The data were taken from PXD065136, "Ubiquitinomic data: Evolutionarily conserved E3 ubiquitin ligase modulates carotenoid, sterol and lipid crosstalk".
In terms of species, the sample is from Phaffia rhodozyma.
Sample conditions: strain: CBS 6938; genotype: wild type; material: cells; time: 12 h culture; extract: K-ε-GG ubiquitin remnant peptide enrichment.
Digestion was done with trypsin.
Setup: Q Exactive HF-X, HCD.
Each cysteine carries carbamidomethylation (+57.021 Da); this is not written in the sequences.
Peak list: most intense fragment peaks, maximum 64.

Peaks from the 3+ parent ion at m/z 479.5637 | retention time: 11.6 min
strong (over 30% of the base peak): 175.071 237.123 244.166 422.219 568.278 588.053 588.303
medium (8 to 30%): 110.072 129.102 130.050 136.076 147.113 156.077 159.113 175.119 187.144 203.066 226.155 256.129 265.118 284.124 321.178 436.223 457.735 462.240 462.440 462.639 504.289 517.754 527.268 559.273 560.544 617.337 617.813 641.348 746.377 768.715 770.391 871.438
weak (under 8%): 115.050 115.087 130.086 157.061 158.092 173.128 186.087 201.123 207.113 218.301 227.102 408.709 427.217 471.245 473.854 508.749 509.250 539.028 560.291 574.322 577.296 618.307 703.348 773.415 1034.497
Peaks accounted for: 175.119 [y1 +R], 504.289 [y3 +SK[+114.0429]], 641.348 [y4 +H], 321.178 [y4²⁺], 770.391 [y5 +E], 871.438 [y6 +T], 436.223 [y6²⁺], 1034.497 [y7 +Y], 517.754 [y7²⁺], 568.278 [y8²⁺ +T], 617.813 [y9²⁺ +V], 203.066 [b2 +DS], 158.092 [y1-NH3], 427.217 [y6-H2O²⁺], 508.749 [y7-H2O²⁺], 559.273 [y8-H2O²⁺], 284.124 [b3-H2O], 175.071 [a2], 110.072 [immonium H], 136.076 [immonium Y], 509.250 [y7-H2O²⁺+i]
Proposed sequence: DSVTYTEHSK[+114.0429]R (confident, 99%)
Monoisotopic mass: 1435.6692 Da
Intensity explained: 38%
Cleavages seen: 8 of 10
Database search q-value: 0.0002
Protein: Histone H4 (A0A0F7SLM7)
Residues: 69-79
Protein's organism: Phaffia rhodozyma
Order taken from the database: D1-S2, S9-K10